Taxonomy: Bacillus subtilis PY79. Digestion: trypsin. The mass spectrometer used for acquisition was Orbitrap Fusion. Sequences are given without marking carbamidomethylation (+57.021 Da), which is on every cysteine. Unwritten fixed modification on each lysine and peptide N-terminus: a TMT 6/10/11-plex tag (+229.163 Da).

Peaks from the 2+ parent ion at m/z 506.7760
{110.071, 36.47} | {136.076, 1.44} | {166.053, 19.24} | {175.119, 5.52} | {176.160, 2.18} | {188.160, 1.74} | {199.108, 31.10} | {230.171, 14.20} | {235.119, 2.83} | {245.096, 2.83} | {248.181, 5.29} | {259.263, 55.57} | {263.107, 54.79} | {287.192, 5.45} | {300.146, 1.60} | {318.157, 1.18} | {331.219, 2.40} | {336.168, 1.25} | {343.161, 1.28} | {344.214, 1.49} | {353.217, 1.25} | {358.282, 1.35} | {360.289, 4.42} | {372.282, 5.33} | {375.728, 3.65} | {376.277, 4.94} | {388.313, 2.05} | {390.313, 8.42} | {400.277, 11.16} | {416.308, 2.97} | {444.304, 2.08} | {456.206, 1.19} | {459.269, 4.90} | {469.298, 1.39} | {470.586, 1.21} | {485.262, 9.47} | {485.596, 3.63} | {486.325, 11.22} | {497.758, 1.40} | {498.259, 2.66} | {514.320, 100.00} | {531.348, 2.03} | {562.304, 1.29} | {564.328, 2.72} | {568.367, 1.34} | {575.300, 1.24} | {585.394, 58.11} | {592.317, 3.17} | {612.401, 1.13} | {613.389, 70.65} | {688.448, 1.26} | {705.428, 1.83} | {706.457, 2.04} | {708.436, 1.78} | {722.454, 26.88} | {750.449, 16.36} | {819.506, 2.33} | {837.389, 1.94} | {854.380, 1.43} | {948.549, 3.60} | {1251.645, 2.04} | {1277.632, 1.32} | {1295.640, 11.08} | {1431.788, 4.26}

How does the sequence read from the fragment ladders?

The precursor, m/z 506.7760 with charge state 2+, has neutral mass 1011.537 Da.

We read the b series from the N-terminus, starting from a proton (1.007):
b1 287.192: +286.185 = G with the terminal +229.16
b2 400.277: +113.085 = L/I
b3 514.320: +114.043 = N
b4 613.389: +99.069 = V
b5 750.449: +137.060 = H
Delta (MH+ - H2O - last b): 244.09 = a mass that would fit D + E, or M(+15.99) + P

Together the steps give GLNVH{244.09}, with each open stretch written as its mass. L is written for L/I.

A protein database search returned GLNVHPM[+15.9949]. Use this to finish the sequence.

PM[+15.9949] weighs 244.088, for the gap of 244.09.
The whole peptide comes to 1011.537 Da, against 1011.537 measured.

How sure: very strong, 98%
Fragment annotation:
110.071: imm. H
166.053: y1
199.108: y2-CH4SO
230.171: tag ion
235.119: int HP
245.096: y2-H2O
263.107: y2
287.192: b1
336.168: y3-CH4SO
372.282: a2
375.728: b5++
400.277: b2
486.325: a3
498.259: precursor-NH3++
514.320: b3
585.394: a4
613.389: b4
722.454: a5
750.449: b5